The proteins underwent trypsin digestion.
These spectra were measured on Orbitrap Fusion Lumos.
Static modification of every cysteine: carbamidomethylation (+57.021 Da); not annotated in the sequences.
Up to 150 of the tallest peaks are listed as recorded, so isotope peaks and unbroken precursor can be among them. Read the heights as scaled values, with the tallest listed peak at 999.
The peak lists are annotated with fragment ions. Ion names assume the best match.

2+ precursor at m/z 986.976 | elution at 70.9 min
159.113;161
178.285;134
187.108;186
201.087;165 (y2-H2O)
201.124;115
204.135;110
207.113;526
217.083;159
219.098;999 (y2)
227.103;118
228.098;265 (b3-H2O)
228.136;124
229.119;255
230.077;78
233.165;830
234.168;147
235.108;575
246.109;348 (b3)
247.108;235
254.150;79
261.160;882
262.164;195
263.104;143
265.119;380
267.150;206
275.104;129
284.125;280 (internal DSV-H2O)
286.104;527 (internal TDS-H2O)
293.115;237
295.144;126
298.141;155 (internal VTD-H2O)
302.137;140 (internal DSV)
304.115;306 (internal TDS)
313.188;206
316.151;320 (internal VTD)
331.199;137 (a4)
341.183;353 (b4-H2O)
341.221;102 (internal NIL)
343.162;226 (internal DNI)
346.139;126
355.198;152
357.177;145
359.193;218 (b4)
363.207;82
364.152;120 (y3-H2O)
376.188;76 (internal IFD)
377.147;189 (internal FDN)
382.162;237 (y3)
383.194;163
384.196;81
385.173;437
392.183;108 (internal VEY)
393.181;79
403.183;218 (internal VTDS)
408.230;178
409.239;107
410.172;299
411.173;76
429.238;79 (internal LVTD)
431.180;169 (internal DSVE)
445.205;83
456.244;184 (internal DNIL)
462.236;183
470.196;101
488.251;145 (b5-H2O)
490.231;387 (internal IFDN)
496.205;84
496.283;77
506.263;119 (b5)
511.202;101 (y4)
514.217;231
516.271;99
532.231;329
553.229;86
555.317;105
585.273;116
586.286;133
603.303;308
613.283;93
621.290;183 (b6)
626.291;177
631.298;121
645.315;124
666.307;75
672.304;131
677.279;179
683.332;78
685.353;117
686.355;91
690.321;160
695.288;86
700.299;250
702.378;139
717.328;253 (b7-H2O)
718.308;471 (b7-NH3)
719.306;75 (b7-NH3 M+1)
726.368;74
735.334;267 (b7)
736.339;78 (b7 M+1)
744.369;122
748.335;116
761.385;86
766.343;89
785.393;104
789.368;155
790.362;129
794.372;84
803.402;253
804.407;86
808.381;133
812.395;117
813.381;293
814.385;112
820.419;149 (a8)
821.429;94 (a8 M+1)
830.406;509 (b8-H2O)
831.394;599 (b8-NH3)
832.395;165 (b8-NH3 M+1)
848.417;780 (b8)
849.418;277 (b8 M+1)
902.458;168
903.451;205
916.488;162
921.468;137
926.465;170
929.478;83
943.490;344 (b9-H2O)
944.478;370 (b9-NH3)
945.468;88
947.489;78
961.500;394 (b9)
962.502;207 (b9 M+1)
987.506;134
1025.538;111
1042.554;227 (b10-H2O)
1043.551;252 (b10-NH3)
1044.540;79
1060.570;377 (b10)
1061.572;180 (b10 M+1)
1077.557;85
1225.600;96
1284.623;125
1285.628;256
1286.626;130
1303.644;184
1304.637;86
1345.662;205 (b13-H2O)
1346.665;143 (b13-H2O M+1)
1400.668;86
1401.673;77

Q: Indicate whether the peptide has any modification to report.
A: No reportable modification.

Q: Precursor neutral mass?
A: Computed: 1971.937 Da. Method: (m/z − 1.00728) × 2.

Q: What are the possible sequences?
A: SGTIFDNILVTDSVEYAE
Match probability: 99%

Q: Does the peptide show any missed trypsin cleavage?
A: None were missed.